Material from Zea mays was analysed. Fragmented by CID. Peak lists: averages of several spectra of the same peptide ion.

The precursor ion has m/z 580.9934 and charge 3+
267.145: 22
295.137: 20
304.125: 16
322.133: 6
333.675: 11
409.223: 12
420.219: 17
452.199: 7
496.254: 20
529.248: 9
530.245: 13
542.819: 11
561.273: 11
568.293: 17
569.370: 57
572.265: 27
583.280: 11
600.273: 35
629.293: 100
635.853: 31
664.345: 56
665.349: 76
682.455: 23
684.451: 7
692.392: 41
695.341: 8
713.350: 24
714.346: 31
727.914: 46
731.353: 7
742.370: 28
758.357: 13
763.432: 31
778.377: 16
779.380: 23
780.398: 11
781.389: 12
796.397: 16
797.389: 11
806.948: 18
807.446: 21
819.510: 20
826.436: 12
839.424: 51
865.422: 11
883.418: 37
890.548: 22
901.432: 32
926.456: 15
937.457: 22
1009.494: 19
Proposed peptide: GASAALWGHAHLPLLAR
ID confidence: confident
Other contenders: none
Modified residues: none
Calculated monoisotopic mass: 1739.9584 Da
Backbone bonds with an ion: 11 of 16
Matched peaks: 569.370 is y5+, 682.455 is y6+, 819.510 is y7+, 890.548 is y8+, 542.819 is y10++, 635.853 is y11++, 692.392 is y12++, 727.914 is y13++, 763.432 is y14++, 806.948 is y15++, 714.346 is b8+, 452.199 is int(WGHA), 807.446 is y15++ isotope